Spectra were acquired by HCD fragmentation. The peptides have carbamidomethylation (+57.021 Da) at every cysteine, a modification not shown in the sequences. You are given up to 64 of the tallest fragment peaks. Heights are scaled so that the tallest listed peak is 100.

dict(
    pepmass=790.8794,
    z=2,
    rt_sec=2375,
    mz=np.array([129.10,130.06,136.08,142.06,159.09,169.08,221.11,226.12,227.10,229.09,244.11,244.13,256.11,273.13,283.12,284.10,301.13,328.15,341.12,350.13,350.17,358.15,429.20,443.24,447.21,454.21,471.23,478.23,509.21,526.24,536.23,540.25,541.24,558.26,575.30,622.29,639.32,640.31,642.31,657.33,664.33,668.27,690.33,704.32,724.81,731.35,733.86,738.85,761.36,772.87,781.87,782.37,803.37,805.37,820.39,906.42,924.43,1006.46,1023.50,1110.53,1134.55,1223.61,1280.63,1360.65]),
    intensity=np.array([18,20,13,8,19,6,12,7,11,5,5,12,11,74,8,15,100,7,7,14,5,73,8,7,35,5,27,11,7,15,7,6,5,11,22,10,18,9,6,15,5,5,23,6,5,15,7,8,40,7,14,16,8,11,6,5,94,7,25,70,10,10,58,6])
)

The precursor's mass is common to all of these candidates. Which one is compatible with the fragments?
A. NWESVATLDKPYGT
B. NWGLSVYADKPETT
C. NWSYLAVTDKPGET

Option B: NWGLSVYADKPETT. Match counts for b and y ions: 4 for A, 21 for B and 4 for C.

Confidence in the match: very high
Peak annotations:
ion	m/z
immonium Y	136.08
immonium W	159.09
y2	221.11
int. PE	227.10
int. WG	244.11
int. DK	244.13
a2	273.13
b2-18	283.12
b2-17	284.10
b2	301.13
int. PET	328.15
b3-17	341.12
int. YAD	350.13
int. SVY	350.17
b3	358.15
y4-18	429.20
a4	443.24
y4	447.21
b4-17	454.21
b4	471.23
int. YADK	478.23
b5-18	540.25
b5-17	541.24
b5	558.26
y5	575.30
b6-18	639.32
b6-17	640.31
b6	657.33
y6	690.33
b13^2+	731.35
y13^2+	733.86
y7	761.36
precursor-18^2+	781.87
precursor-17^2+	782.37
b7-17	803.37
b7	820.39
y8-18	906.42
y8	924.43
b9	1006.46
y9	1023.50
y10	1110.53
b10	1134.55
y11	1223.61
y12	1280.63
b12	1360.65